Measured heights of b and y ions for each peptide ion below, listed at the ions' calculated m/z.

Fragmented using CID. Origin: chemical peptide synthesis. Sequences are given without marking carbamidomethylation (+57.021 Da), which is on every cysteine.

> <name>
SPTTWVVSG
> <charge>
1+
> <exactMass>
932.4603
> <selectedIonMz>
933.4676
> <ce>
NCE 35
387.187  40 [b4]
547.287  30 [y5]
573.267  160 [b5]
648.335  30 [y6]
672.335  660 [b6]
749.383  10 [y7]
771.404  1000 [b7]
846.436  10 [y8]
858.436  380 [b8]
//

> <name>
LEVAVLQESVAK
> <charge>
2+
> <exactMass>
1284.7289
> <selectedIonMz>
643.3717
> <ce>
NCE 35
218.150  60 [y2]
243.134  270 [b2]
317.218  100 [y3]
342.202  190 [b3]
404.250  210 [y4]
413.239  210 [b4]
437.256  10 [y8^2]
472.774  10 [y9^2]
512.308  390 [b5]
522.308  300 [y10^2]
533.293  210 [y5]
586.830  30 [y11^2]
625.392  370 [b6]
661.352  470 [y6]
753.451  110 [b7]
774.436  1000 [y7]
873.504  450 [y8]
882.493  150 [b8]
944.541  460 [y9]
969.525  120 [b9]
1043.609  440 [y10]
1068.594  60 [b10]
1139.631  90 [b11]
//

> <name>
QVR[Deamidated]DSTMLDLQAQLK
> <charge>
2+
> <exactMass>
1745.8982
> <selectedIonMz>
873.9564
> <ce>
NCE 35
260.197  40 [y2]
385.219  50 [b3]
388.255  100 [y3]
459.293  450 [y4]
464.777  10 [y8^2]
466.729  10 [b8^2]
500.246  30 [b4]
530.297  10 [y9^2]
580.784  10 [b10^2]
587.351  380 [y5]
644.814  10 [b11^2]
680.332  10 [b12^2]
688.326  30 [b6]
700.435  490 [y6]
760.393  260 [y13^2]
800.904  110 [b14^2]
809.927  20 [y14^2]
815.462  1000 [y7]
819.367  70 [b7]
928.546  910 [y8]
932.451  80 [b8]
1047.478  100 [b9]
1059.587  590 [y9]
1160.634  420 [y10]
1247.666  370 [y11]
1288.620  110 [b11]
1359.657  60 [b12]
1362.693  630 [y12]
1487.716  50 [b13]
1519.778  170 [y13]
1600.800  50 [b14]
//

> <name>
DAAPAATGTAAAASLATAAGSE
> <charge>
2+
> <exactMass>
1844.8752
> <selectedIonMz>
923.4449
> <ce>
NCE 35
292.114  86 [y3]
355.161  86 [b4]
363.151  229 [y4]
426.198  171 [b5]
434.188  29 [y5]
497.235  171 [b6]
535.236  371 [y6]
598.283  286 [b7]
606.273  628 [y7]
655.305  229 [b8]
719.357  286 [y8]
756.352  343 [b9]
806.389  1000 [y9]
827.389  657 [b10]
877.426  771 [y10]
898.427  628 [b11]
948.463  314 [y11]
969.464  457 [b12]
1019.500  286 [y12]
1040.501  800 [b13]
1090.537  200 [y13]
1127.533  343 [b14]
1191.585  143 [y14]
1240.617  286 [b15]
1248.607  343 [y15]
1311.654  486 [b16]
1349.654  143 [y16]
1412.702  229 [b17]
1420.691  114 [y17]
1483.739  257 [b18]
1554.776  257 [b19]
1588.781  143 [y19]
//

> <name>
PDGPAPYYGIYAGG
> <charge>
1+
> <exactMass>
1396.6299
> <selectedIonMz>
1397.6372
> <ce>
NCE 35
438.198  30 [b5]
698.314  190 [b7]
700.330  60 [y7]
861.378  300 [b8]
918.399  130 [b9]
960.446  860 [y9]
1031.483  740 [y10]
1128.536  130 [y11]
1185.557  680 [y12]
1194.547  690 [b11]
1265.584  1000 [b12]
1300.584  30 [y13]
1322.605  260 [b13]
//

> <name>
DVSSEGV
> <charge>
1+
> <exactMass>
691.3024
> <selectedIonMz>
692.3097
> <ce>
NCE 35
215.103  62 [b2]
302.135  93 [b3]
304.150  113 [y3]
389.167  113 [b4]
391.182  227 [y4]
478.214  629 [y5]
518.209  1000 [b5]
575.231  825 [b6]
577.283  82 [y6]
//